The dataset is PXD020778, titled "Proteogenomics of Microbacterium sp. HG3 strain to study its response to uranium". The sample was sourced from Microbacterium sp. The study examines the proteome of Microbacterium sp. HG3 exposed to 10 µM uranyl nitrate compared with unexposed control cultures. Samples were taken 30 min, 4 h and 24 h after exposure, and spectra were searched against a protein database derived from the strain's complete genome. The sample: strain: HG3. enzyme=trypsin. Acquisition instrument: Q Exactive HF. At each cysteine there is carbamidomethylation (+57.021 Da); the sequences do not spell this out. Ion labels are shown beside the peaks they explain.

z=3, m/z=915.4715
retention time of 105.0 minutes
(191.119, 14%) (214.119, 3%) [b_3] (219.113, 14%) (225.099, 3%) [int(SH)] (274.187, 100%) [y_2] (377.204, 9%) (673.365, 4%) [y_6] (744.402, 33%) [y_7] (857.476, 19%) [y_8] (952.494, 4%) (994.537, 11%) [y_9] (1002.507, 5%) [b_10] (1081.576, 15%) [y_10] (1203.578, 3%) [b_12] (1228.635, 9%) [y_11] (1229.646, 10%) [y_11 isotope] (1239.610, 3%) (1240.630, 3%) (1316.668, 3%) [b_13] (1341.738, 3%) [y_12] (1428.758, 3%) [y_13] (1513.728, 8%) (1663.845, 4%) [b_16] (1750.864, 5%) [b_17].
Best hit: GGVEAGREFVNSLSLFSHLANIGDVR (90%)
PTMs: none | Elemental formula: C120H190N36O38 | Calculated mass: 2743.4042 Da | Intensity explained: 81% | Bonds covered: 12 of 25 | Precursor neutral mass: 2743.393 Da